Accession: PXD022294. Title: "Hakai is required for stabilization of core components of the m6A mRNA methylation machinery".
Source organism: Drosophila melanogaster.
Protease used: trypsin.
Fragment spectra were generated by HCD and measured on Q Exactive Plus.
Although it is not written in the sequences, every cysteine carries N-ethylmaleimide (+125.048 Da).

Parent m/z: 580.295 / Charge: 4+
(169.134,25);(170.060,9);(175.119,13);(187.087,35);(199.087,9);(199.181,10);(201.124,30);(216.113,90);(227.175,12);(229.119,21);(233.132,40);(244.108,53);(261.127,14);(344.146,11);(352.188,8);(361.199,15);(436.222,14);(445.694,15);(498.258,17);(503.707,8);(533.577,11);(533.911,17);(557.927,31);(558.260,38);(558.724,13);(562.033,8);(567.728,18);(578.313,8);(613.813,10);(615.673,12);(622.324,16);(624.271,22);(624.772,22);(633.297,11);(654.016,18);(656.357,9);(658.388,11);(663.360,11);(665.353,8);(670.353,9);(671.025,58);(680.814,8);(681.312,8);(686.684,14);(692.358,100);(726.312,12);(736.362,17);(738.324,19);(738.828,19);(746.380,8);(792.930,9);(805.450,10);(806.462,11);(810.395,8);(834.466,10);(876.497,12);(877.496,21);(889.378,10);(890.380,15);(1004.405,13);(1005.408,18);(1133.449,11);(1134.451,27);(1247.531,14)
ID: GWDDLFNKVKEHINSVAAM(ox)K
Reliability: high, 90%
Modified residues: oxidation on M19
Matched intensity: 29%
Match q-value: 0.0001
Protein: Dynein heavy chain, cytoplasmic (Dhc64C, P37276)
Position in protein: 1479-1498
Taxon: Drosophila melanogaster
Precursor neutral mass: 2317.151 Da
Peak labels:
y(4)	436.222
y(6)	622.324
y(7)	736.362
y(14)^2	792.930
y(16)^3	615.673
y(17)^3	654.016
y(18)^3	692.358
b(2)	244.108
y(11)-17^2	613.813
a(2)	216.113
int(DDL)	344.146
Probable second peptide in the scan: M(ox)LDILEDYCHWR, 3+, precursor 578.93. Ions: y(1) 175.119, b(2) 261.127, y(2) 361.199, y(3) 498.258, y(4) 726.312, y(5) 889.378, y(6) 1004.405, y(7) 1133.449